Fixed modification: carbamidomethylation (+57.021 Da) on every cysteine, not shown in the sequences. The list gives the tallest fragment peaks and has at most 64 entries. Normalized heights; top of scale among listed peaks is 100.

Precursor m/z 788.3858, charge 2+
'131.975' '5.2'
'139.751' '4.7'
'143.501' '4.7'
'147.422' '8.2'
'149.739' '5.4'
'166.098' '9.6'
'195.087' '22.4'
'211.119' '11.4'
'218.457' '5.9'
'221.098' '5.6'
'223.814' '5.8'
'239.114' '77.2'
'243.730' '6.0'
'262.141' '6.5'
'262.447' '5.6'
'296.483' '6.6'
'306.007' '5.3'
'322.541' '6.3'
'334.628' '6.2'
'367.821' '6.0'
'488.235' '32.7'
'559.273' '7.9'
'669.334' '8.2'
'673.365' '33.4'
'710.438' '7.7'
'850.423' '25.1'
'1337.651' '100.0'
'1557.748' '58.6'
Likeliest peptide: HTPLLCHASAPEDK, 90%
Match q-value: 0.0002
Protein: GMP synthase (glutamine-hydrolyzing) (LOC113499351, A0A7E5W4L0)
Interpreted peaks: 211.119 [a2]; 239.114 [b2]; 262.141 [y2]; 488.235 [y4]; 559.273 [y5]; 669.334 [y12²⁺]; 1337.651 [y12]

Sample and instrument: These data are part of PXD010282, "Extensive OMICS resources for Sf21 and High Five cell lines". Species in the dataset: Spodoptera frugiperda and Trichoplusia ni. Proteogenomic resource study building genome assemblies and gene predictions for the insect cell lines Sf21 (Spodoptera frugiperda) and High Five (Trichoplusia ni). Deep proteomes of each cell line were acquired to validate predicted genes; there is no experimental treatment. Experimental condition: strain: High Five; material: cells; extract: tryptic peptides, high pH reversed-phase prefractionated; method: MaxQuant Andromeda peak list, HCD FTMS. Peptides were generated by digestion with trypsin. Fragment peaks have been charge-reduced to 1+ wherever their charge could be determined.